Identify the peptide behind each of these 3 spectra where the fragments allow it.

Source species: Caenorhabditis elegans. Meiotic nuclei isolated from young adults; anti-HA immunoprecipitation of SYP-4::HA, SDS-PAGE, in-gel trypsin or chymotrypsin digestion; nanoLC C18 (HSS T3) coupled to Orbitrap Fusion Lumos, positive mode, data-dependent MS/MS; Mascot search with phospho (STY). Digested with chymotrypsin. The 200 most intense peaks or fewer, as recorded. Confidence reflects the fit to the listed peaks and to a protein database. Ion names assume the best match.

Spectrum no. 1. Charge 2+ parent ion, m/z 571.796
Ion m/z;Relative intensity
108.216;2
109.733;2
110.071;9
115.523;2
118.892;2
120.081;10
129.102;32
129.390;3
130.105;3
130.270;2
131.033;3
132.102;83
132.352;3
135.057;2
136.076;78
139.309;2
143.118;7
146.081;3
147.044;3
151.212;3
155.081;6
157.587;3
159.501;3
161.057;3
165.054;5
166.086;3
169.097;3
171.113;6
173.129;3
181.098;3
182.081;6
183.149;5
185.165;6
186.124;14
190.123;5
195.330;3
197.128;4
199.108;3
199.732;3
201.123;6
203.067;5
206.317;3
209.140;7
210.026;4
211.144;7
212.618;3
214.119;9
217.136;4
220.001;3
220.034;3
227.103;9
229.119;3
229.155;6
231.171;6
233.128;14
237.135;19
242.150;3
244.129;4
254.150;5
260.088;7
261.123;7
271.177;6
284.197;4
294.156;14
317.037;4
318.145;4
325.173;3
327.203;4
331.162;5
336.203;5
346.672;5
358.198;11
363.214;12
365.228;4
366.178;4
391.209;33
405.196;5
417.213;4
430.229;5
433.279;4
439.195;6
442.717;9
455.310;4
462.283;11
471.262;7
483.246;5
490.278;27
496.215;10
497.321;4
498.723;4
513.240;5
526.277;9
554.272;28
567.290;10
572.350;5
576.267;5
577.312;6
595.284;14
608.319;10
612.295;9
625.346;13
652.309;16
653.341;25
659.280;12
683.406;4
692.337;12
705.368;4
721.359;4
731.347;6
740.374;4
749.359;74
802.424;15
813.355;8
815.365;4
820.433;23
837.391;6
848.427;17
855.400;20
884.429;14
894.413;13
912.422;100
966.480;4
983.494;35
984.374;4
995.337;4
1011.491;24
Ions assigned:
H immonium	110.07
y1	132.10
Y immonium	136.08
y2	231.17
a2	233.13
internal-PGV	254.15
internal-SDG	260.09
b2	261.12
internal-GVH	294.16
b3	318.15
internal-VHV	336.20
internal-PGVH	391.21
b4	417.21
internal-HVSD	439.20
internal-PGVHV	490.28
a5	526.28
b5	554.27
internal-PGVHVS	577.31
a6	625.35
b6	653.34
b7	740.37
b8-H2O	837.39
b8	855.40
a9	884.43
b9-H2O	894.41
b9	912.42
a10	983.49
b10	1011.49
Proposed peptide: YPGVHVSDGVL
Probability correct: 99%

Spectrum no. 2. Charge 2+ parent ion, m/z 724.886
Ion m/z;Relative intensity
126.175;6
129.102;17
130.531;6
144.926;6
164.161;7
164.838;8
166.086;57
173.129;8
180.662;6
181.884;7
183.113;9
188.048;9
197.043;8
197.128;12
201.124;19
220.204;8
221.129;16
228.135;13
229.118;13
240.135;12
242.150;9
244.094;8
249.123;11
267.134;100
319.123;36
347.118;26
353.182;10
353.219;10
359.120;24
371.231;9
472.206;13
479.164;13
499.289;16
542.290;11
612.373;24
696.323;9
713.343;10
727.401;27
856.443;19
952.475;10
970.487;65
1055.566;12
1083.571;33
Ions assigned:
y1	166.09
internal-VT-CO	173.13
internal-VT-H2O	183.11
internal-VT	201.12
internal-NL	228.14
internal-ID	229.12
b2-H2O	240.14
internal-LQ	242.15
internal-EN	244.09
y2-H2O	249.12
y2	267.13
b3-H2O	353.22
internal-DEN	359.12
b3	371.23
internal-IDEN	472.21
b4	499.29
b9(2+)	542.29
b5	612.37
b6	727.40
b7	856.44
b8-H2O	952.48
b8	970.49
b9	1083.57
Proposed peptide: KELQIDENLVTF
Probability correct: 90%

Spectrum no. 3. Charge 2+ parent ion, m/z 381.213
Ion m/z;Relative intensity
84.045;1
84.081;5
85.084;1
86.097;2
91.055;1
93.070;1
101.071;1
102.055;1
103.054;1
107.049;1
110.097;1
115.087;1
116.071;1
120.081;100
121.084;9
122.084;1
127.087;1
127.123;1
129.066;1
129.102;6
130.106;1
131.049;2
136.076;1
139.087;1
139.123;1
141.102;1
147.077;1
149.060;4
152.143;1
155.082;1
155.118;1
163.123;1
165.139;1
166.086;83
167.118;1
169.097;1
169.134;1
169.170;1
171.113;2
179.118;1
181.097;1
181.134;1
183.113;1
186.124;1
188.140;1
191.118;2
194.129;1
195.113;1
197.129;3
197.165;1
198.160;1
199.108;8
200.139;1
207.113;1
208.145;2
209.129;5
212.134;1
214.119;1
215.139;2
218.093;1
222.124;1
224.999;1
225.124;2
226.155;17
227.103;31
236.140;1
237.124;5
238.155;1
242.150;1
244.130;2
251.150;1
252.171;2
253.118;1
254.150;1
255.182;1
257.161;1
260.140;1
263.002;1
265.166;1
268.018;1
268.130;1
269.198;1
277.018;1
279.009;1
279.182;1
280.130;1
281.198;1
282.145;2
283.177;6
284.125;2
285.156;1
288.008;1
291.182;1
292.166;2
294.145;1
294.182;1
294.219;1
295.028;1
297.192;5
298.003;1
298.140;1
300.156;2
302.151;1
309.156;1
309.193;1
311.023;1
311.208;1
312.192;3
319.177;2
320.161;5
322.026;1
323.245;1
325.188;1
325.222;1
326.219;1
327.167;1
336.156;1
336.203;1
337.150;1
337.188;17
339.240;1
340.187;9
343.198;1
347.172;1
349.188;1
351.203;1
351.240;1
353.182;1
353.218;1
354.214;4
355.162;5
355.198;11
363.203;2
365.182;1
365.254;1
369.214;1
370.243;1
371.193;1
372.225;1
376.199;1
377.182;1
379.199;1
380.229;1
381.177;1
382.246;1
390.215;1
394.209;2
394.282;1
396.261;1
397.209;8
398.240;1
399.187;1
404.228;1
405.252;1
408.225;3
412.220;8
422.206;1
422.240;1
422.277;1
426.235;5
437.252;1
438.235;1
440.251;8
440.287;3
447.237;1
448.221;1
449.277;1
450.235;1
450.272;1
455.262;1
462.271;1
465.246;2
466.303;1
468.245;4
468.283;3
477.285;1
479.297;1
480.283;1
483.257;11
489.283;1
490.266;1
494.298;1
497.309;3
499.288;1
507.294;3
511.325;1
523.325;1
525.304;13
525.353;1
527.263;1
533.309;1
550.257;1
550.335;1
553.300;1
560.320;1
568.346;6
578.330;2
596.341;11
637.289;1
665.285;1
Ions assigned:
E-H2O immonium	84.05
K-NH3 immonium	84.08
K-NH3 immonium iso1	85.08
L/I immonium	86.10
internal-GA-CO	101.07
E immonium	102.06
F immonium	120.08
F immonium iso1	121.08
internal-GA	129.07
y1	166.09
internal-IG	171.11
a2	198.16
internal-PE-CO	199.11
b2-H2O	208.15
b2-NH3	209.13
b2	226.16
internal-PE	227.10
y2	237.12
internal-IGA	242.15
b5-H2O(2+)	254.15
internal-EIG-H2O	282.15
y3	294.15
internal-EIG	300.16
b3-H2O	337.19
internal-PEI	340.19
b3	355.20
internal-EIGA	371.19
internal-PEIG	397.21
a4	440.29
b4-H2O	450.27
internal-PEIGA	468.25
b4	468.28
a5	497.31
b5-H2O	507.29
b5	525.30
a6	568.35
b6-H2O	578.33
b6	596.34
Proposed peptide: KPEIGAF
Probability correct: 55%
Could also be: KPGEIAF, 25%
Another sequence also explains some of the peaks.